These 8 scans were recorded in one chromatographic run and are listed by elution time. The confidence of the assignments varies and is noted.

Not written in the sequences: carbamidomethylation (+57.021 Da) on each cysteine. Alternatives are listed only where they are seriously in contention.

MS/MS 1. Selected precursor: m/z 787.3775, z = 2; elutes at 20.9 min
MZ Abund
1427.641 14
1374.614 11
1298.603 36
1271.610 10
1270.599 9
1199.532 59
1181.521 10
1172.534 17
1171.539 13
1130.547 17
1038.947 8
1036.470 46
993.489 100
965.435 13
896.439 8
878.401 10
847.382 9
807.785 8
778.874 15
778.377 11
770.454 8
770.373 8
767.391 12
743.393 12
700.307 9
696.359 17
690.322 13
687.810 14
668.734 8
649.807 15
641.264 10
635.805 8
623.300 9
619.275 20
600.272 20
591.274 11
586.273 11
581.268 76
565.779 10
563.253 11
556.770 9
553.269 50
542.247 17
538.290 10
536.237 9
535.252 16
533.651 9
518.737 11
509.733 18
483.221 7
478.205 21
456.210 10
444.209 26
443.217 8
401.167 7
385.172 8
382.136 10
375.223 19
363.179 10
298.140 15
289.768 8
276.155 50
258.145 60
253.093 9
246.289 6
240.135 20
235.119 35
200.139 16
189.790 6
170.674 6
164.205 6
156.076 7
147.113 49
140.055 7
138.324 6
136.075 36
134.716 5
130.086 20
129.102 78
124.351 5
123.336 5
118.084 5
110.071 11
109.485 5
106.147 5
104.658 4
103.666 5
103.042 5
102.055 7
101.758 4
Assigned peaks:
* 102.055 = E immonium
* 110.071 = H immonium
* 129.102 = y1-H2O
* 130.086 = y1-NH3
* 136.075 = Y immonium
* 147.113 = y1
* 200.139 = b2
* 235.119 = internal HP
* 253.093 = internal DH
* 258.145 = y2-H2O
* 276.155 = y2
* 298.140 = internal PEA
* 375.223 = y3
* 382.136 = internal EDH
* 385.172 = internal PEAS
* 444.209 = b4
* 456.210 = internal PEASA
* 483.221 = b9++
* 509.733 = b10-H2O++
* 518.737 = b10++
* 538.290 = y4
* 553.269 = a5
* 556.770 = y10-H2O++
* 563.253 = b5-H2O
* 565.779 = y10++
* 581.268 = b5
* 591.274 = b11-H2O++
* 600.272 = b11++
* 619.275 = internal PEASAY
* 623.300 = y11++
* 649.807 = b12++
* 687.810 = y12++
* 696.359 = y6
* 767.391 = y7
* 778.377 = p-H2O++
* 778.874 = p-NH3++
* 878.401 = b8
* 896.439 = y8
* 965.435 = b9
* 993.489 = y9
* 1036.470 = b10
* 1130.547 = y10
* 1171.539 = a11
* 1172.534 = a11 isotope
* 1181.521 = b11-H2O
* 1199.532 = b11
* 1270.599 = a12
* 1271.610 = a12 isotope
* 1298.603 = b12
* 1374.614 = y12
* 1427.641 = b13
Ranked matches:
* AKEDHPEASAYVEK (near certain, 99%)
PTMs: none | Calculated monoisotopic mass: 1572.7420 Da | Mass error: -1.0 ppm | Share of listed intensity explained: 78%

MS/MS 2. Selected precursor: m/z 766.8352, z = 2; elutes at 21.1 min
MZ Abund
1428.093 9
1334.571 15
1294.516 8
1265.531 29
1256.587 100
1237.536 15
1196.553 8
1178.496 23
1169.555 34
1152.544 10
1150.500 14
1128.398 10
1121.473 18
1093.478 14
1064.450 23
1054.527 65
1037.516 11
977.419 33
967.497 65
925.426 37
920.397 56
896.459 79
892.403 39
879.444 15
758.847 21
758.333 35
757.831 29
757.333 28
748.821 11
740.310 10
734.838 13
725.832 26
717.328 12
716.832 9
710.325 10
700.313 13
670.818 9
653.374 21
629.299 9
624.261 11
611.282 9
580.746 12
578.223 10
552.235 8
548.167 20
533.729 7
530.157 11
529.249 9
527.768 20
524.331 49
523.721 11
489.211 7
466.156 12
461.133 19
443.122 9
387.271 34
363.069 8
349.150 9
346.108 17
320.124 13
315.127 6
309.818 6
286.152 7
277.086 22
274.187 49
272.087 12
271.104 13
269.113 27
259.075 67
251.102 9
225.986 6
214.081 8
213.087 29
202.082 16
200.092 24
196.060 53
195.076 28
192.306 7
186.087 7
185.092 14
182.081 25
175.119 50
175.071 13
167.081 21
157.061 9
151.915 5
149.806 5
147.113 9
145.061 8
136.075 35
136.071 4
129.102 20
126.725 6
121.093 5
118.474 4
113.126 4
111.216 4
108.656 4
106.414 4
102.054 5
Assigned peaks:
* 102.054 = a1
* 175.119 = y1
* 213.087 = b2-CH4SO
* 259.075 = b2-H2O
* 274.187 = y2
* 277.086 = b2
* 346.108 = b3-H2O
* 387.271 = y3
* 461.133 = b4-H2O
* 524.331 = y4
* 527.768 = y9++
* 548.167 = b5-H2O
* 653.374 = y5
* 734.838 = p-CH4SO++
* 757.831 = p-H2O++
* 758.333 = p-H2O++ isotope
* 896.459 = y7
* 967.497 = y8
* 1054.527 = y9
* 1128.398 = b10-H2O
* 1169.555 = y10
* 1256.587 = y11
Ranked matches:
* EM[Oxidation]SDSAENEHIVR (near certain, 99%)
PTMs: oxidation on M2 | Calculated monoisotopic mass: 1531.6573 Da | Mass error: -0.9 ppm | Share of listed intensity explained: 43%

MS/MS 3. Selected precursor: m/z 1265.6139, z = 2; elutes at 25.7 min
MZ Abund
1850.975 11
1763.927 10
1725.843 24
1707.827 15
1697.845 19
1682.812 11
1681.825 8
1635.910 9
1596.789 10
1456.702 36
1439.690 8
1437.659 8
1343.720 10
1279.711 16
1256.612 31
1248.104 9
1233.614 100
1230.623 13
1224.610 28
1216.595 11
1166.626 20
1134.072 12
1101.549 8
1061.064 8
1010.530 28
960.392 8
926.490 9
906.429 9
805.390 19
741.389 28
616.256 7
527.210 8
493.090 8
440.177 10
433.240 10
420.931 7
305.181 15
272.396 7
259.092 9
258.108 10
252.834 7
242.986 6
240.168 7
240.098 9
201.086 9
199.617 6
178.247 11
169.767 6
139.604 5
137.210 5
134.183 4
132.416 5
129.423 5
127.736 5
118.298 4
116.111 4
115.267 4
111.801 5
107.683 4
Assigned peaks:
* 201.086 = b2
* 305.181 = y3
* 433.240 = y4
* 440.177 = b4-H2O
* 527.210 = b5-H2O
* 616.256 = b6
* 741.389 = y7-CH4SO
* 805.390 = y7
* 906.429 = y8
* 960.392 = b9
* 1010.530 = y10-CH4SO
* 1166.626 = y11-CH4SO
* 1230.623 = y11
* 1233.614 = p-CH4SO++
* 1256.612 = p-H2O++
* 1279.711 = y12-CH4SO
* 1343.720 = y12
* 1439.690 = b13-NH3
* 1456.702 = b13
* 1697.845 = a16
* 1707.827 = b16-H2O
* 1725.843 = b16
* 1850.975 = y17-CH4SO
Ranked matches:
* EAEQSASEQQVLRPATPM[Oxidation]QQASK (very likely, 90%)
PTMs: oxidation on M18 | Calculated monoisotopic mass: 2529.2129 Da | Mass error: +0.1 ppm | Share of listed intensity explained: 61%

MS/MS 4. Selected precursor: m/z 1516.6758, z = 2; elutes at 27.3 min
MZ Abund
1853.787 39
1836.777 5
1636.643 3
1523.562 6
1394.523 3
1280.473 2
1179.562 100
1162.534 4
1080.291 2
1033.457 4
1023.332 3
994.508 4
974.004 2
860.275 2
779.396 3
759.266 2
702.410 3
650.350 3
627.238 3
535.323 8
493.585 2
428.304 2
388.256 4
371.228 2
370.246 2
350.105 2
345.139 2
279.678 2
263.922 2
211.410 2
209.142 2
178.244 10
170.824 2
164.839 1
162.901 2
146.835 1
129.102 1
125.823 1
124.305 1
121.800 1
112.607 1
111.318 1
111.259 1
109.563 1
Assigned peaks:
* 345.139 = internal TEN
* 370.246 = y3-NH3
* 1162.534 = y9-NH3
* 1179.562 = y9
* 1836.777 = b15-NH3
* 1853.787 = b15
Ranked matches:
* [Gln->pyro-Glu]-QRTM[Oxidation]TSTENHRSYFDWGCNM[Oxidation]QVIR (toss-up, 60%)

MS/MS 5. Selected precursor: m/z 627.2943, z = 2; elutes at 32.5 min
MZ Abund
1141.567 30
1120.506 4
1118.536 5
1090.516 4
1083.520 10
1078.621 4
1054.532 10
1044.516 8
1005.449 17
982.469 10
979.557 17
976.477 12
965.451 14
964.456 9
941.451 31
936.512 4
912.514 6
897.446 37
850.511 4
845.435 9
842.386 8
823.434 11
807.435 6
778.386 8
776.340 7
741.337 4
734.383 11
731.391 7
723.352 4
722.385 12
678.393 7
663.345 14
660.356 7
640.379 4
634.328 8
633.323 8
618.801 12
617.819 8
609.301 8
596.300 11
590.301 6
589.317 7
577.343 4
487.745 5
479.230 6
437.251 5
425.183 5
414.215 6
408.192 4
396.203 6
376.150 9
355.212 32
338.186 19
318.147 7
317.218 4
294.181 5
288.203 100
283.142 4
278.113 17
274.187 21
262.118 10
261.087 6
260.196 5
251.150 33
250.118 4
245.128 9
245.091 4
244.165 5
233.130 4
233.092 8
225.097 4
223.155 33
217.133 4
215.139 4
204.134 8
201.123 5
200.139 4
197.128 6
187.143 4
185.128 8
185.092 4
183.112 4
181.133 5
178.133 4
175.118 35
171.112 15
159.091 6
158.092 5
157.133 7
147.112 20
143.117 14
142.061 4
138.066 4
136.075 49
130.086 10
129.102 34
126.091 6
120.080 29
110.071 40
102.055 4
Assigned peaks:
* 102.055 = E immonium
* 129.102 = y1-H2O
* 130.086 = y1-NH3
* 136.075 = Y immonium
* 147.112 = y1
* 250.118 = a2
* 260.196 = y2
* 261.087 = b2-NH3
* 278.113 = b2
* 414.215 = y8-H2O++
* 589.317 = y5
* 660.356 = y6
* 731.391 = y7
* 845.435 = y8
* 976.477 = y9
* 1090.516 = y10
Ranked matches:
* YNMNAAEEALK (very likely, 90%)
PTMs: none | Calculated monoisotopic mass: 1252.5758 Da | Mass error: -1.4 ppm | Share of listed intensity explained: 18%
Probable co-eluting peptide: ALRGELPLEVR/2 at m/z 626.87, with y1 175.118, b2 185.128, y2 274.187, b6 640.379, b8 850.511, y8 912.514, b9 979.557, b10 1078.621

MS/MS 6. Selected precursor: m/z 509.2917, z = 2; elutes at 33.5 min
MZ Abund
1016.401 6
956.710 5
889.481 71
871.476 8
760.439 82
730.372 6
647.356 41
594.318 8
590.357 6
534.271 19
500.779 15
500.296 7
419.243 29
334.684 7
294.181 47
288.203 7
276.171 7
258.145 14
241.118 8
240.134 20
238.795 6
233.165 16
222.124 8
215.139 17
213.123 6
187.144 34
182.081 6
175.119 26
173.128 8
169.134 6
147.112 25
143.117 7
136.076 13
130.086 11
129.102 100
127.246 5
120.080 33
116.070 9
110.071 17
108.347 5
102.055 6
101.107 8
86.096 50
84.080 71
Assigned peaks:
* 84.080 = K-NH3 immonium
* 86.096 = L/I immonium
* 101.107 = a1
* 102.055 = E immonium
* 175.119 = y1
* 240.134 = b2-H2O
* 241.118 = b2-NH3
* 258.145 = b2
* 288.203 = y2
* 419.243 = y3
* 500.779 = p-NH3++
* 534.271 = y4
* 647.356 = y5
* 760.439 = y6
* 871.476 = y7-H2O
* 889.481 = y7
Ranked matches:
* KEIIDMLR (near certain, 99%)
PTMs: none | Calculated monoisotopic mass: 1016.5689 Da | Mass error: -0.0 ppm | Share of listed intensity explained: 52%

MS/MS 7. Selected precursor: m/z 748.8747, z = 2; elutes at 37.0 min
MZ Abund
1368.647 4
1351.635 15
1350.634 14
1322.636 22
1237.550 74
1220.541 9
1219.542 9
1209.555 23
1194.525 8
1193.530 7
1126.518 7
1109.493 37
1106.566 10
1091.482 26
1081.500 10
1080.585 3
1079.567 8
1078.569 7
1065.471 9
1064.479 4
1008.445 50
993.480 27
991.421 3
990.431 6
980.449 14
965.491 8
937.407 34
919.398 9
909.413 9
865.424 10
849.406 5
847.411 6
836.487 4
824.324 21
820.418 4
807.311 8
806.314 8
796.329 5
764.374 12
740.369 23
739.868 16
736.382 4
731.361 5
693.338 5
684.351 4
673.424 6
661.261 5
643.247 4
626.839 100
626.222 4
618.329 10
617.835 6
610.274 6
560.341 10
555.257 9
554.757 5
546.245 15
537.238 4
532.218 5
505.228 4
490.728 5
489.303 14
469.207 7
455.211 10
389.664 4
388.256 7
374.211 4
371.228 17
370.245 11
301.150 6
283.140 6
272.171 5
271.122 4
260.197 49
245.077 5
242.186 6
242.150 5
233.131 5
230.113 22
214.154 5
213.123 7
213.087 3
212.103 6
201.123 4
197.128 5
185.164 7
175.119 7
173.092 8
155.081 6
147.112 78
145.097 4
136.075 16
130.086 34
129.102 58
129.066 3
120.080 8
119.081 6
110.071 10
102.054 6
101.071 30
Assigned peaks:
* 101.071 = Q immonium
* 102.054 = a1
* 129.102 = y1-H2O
* 130.086 = y1-NH3
* 136.075 = Y immonium
* 145.097 = internal AT-CO
* 147.112 = y1
* 155.081 = internal AT-H2O
* 173.092 = internal AT
* 212.103 = internal TQ-H2O
* 214.154 = internal QI-CO
* 230.113 = internal TQ
* 242.150 = internal QI
* 242.186 = y2-H2O
* 245.077 = b2
* 260.197 = y2
* 283.140 = internal ATQ-H2O
* 301.150 = internal ATQ
* 370.245 = y3-H2O
* 371.228 = y3-NH3
* 388.256 = y3
* 469.207 = b7++
* 489.303 = y4
* 532.218 = b4
* 546.245 = b9-H2O++
* 560.341 = y5
* 610.274 = b10-H2O++
* 617.835 = y10-H2O++
* 618.329 = y10-NH3++
* 626.839 = y10++
* 643.247 = b5-H2O
* 661.261 = b5
* 673.424 = y6
* 684.351 = y11++
* 739.868 = p-H2O++
* 740.369 = p-H2O++ isotope
* 796.329 = a6
* 806.314 = b6-H2O
* 807.311 = b6-H2O isotope
* 824.324 = b6
* 836.487 = y7
* 909.413 = a7
* 919.398 = b7-H2O
* 937.407 = b7
* 980.449 = a8
* 990.431 = b8-H2O
* 991.421 = b8-NH3
* 1008.445 = b8
* 1081.500 = a9
* 1091.482 = b9-H2O
* 1109.493 = b9
* 1209.555 = a10
* 1219.542 = b10-H2O
* 1220.541 = b10-H2O isotope
* 1237.550 = b10
* 1322.636 = a11
* 1350.634 = b11
* 1351.635 = b11 isotope
Ranked matches:
* EDMREYLATQIK (near certain, 99%)
PTMs: none | Calculated monoisotopic mass: 1495.7341 Da | Mass error: +0.5 ppm | Share of listed intensity explained: 79%

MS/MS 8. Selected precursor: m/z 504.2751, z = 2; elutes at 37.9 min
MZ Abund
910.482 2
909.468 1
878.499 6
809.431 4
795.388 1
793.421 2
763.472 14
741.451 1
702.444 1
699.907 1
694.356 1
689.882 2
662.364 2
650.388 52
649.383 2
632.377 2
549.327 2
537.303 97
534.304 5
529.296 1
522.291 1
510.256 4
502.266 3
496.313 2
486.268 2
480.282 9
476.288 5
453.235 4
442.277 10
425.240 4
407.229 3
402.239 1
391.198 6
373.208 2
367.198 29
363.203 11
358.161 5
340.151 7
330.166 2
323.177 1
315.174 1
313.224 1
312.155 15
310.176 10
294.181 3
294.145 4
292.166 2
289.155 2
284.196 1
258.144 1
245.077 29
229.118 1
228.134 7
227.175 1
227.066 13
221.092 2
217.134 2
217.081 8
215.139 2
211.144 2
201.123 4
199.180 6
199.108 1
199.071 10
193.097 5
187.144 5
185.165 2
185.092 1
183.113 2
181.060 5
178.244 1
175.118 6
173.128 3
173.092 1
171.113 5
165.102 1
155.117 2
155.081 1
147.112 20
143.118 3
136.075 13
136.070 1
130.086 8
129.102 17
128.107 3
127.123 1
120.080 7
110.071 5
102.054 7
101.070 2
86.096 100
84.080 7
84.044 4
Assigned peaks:
* 84.044 = E-H2O immonium
* 84.080 = K-NH3 immonium
* 86.096 = L/I immonium
* 102.054 = a1
* 129.102 = y1-H2O
* 130.086 = y1-NH3
* 136.075 = Y immonium
* 143.118 = internal IG-CO
* 147.112 = y1
* 171.113 = internal IG
* 193.097 = internal GY-CO
* 199.180 = internal II-CO
* 201.123 = internal DI-CO
* 217.081 = a2
* 221.092 = internal GY
* 227.066 = b2-H2O
* 227.175 = internal II
* 228.134 = internal GLG
* 229.118 = internal DI
* 245.077 = b2
* 284.196 = internal IIG
* 292.166 = y2-H2O
* 310.176 = y2
* 330.166 = a3
* 340.151 = b3-H2O
* 358.161 = b3
* 367.198 = y3
* 391.198 = internal GLGY
* 453.235 = b4-H2O
* 480.282 = y4
* 510.256 = b5-H2O
* 537.303 = y5
* 650.388 = y6
* 763.472 = y7
* 878.499 = y8
Ranked matches:
* EDIIGLGYK (near certain, 99%)
PTMs: none | Calculated monoisotopic mass: 1006.5335 Da | Mass error: +2.1 ppm | Share of listed intensity explained: 75%

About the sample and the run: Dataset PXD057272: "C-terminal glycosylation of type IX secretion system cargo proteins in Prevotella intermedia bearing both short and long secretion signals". The sample was obtained from Prevotella intermedia ATCC 25611 = DSM 20706. Conditions of this sample: strain: ATCC 25611; medium: brain-heart infusion and tryptic soy broth with hemin, vitamin K and cysteine; time: 24 h growth. Proteins were subjected to digestion with trypsin. The mass spectrometer used for acquisition was Orbitrap Fusion Lumos.